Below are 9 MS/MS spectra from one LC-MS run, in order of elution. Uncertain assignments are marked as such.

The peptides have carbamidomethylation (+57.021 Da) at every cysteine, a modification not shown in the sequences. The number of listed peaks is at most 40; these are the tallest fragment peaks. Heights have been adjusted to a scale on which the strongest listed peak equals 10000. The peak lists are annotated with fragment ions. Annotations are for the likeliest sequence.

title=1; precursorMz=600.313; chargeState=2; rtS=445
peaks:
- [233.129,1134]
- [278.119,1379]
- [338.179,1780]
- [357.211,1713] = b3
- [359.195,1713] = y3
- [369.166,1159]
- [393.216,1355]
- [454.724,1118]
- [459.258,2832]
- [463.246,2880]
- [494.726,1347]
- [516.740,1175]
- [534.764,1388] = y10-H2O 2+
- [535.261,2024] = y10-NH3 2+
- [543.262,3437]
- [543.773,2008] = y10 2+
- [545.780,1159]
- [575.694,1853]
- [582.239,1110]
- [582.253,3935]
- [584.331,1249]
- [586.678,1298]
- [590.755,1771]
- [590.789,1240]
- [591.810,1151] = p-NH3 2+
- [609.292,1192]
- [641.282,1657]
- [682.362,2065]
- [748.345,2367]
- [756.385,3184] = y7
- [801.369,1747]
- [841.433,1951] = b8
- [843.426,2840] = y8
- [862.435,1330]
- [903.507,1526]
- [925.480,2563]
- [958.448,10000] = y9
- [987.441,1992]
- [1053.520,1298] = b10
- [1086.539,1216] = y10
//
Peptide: LKDSPQTAPDK 0.99
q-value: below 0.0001; Organism: Homo sapiens; Order not fixed by the main ion series: P5-A8, P9-D10

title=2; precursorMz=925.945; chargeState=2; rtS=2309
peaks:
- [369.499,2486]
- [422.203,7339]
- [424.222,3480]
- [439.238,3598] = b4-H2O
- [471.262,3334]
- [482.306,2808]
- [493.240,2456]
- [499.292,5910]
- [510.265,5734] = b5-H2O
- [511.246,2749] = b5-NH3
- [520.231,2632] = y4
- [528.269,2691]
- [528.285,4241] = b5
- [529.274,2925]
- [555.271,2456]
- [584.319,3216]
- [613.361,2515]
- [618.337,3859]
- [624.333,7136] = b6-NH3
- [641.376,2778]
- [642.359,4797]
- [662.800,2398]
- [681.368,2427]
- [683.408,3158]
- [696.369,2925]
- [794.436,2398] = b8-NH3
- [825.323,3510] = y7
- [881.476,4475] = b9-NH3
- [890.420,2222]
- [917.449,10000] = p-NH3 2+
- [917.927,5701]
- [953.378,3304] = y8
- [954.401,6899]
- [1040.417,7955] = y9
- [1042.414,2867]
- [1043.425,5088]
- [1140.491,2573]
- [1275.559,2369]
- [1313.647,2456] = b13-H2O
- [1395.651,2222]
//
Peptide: QLNTAIAVSQMSSGQCR 0.90
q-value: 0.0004; Organism: Homo sapiens; Order not fixed by the main ion series: Q1-A5, I6-V8, M11-S13, G14-R17

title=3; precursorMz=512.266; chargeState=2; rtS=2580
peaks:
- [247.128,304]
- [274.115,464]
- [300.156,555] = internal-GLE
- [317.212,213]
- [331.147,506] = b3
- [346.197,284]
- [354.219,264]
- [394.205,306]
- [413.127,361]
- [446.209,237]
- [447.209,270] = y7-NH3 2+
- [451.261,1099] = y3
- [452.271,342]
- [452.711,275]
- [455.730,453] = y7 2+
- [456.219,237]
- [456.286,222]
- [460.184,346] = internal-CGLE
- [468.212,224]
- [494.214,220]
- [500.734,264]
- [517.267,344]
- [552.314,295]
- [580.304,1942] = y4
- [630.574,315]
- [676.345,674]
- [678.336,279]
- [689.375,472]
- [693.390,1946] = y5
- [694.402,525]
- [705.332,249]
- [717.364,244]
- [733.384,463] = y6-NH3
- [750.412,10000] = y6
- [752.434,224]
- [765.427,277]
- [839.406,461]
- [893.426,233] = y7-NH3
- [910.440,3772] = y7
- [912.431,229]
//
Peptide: LCGLEYIR 0.99
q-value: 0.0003; Organism: Homo sapiens; Order not fixed by the main ion series: Y6-R8

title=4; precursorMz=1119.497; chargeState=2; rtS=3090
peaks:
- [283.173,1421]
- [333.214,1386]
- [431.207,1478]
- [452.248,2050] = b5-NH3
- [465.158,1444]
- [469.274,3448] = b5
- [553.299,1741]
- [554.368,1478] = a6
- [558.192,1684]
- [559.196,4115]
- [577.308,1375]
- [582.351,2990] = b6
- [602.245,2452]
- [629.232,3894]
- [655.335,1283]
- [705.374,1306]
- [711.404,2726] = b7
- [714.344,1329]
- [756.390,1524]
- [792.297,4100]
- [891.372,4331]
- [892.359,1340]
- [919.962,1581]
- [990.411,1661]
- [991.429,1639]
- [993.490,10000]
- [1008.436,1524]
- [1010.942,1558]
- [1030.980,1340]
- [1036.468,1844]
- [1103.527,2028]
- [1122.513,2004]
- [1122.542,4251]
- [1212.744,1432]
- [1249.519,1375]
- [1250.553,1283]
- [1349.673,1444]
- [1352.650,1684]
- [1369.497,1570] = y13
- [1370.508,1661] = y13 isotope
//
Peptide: NGILAIEGTGSDVDDDMSGDEK 0.60

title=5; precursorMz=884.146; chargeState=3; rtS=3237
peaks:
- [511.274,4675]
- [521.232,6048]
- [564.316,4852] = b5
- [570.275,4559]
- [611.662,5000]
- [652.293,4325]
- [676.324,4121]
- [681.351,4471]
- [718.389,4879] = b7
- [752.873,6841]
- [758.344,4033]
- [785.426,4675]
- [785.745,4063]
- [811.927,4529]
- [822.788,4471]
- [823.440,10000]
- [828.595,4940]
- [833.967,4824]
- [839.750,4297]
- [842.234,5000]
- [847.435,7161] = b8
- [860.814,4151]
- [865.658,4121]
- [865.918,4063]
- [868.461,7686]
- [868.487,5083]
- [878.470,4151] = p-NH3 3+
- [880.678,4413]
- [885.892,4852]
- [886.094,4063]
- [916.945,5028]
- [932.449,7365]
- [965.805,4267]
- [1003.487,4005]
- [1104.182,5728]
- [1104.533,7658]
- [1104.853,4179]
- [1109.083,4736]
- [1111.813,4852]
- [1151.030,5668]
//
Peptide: ALLHEGPESPHRPSLIPPVTFEVK 0.60

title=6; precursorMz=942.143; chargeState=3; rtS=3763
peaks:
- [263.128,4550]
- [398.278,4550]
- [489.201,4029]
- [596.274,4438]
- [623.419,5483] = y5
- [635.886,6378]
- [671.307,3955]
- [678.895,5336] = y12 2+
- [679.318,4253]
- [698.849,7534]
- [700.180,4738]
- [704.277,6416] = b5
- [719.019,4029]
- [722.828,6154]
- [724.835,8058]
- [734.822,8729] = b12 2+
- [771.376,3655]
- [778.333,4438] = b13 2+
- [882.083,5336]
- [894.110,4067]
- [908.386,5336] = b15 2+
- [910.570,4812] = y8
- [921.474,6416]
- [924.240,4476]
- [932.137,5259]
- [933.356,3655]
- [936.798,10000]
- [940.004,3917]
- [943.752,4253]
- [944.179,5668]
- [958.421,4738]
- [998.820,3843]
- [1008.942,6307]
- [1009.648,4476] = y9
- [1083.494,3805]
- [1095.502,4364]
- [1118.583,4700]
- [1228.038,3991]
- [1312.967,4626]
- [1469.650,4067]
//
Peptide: M(ox)QWQNVEHVGDQSPYVTSVILHIK 0.90
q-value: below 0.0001; Organism: Homo sapiens; Order not fixed by the main ion series: M1-N5, V6-Q12, P14-Y15, T17-V19, I20-K24

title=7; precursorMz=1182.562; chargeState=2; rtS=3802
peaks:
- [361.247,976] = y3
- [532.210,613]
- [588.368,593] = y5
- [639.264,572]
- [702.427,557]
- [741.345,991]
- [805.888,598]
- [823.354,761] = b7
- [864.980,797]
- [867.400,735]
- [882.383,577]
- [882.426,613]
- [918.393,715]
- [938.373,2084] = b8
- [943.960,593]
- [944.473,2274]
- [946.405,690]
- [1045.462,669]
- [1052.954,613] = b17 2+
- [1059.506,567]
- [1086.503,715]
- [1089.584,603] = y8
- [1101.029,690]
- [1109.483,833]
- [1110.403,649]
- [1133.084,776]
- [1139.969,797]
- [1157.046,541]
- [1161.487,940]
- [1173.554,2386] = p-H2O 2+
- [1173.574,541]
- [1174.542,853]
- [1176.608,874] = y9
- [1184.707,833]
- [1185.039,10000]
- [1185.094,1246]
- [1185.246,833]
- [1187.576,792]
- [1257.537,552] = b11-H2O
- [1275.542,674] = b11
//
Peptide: FTDDDKTDHLSWEWNLTIK 0.90
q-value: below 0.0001; Organism: Homo sapiens; Order not fixed by the main ion series: F1-T7, H9-L10, W12-W14, N15-L16, I18-K19

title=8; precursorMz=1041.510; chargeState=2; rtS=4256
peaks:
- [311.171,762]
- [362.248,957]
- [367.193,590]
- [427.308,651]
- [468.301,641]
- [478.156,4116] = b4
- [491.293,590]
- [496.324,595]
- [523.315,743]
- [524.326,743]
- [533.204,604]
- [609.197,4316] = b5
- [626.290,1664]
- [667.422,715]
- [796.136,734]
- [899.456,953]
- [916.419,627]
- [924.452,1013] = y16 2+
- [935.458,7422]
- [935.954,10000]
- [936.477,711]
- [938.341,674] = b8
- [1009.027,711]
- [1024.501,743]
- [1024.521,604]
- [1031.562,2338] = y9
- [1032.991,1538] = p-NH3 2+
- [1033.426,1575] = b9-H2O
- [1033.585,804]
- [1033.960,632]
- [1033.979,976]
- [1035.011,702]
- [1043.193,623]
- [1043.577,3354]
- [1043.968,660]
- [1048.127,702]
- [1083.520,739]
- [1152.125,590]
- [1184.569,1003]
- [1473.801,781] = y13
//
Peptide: M(ox)SNEMPMTLPETTLETLK 0.85
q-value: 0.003; Organism: Homo sapiens; Order not fixed by the main ion series: M1-S2, N3-E4, P6-T8, P10-K18

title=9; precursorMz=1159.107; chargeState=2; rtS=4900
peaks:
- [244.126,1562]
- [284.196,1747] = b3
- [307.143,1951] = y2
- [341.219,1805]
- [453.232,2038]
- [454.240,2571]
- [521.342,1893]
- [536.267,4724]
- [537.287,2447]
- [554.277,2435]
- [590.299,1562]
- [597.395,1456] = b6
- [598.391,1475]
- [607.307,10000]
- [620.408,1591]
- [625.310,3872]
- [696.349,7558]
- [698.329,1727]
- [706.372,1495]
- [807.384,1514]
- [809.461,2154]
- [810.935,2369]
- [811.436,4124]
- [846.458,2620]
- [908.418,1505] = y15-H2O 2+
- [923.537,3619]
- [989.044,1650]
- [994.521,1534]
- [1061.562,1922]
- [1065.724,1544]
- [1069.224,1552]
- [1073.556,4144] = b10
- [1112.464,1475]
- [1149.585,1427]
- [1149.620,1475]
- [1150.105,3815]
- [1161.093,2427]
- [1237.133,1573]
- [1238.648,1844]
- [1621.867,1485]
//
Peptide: IAVLSLSEMEPQDLELELCK 0.60

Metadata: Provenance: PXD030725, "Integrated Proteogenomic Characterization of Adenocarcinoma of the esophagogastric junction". Organism: Homo sapiens. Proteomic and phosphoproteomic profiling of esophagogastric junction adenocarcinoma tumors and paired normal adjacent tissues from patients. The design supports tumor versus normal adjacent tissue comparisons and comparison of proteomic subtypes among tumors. The sample: material: esophagogastric junction tissue. enzyme=trypsin. Instrument for these spectra: autoflex.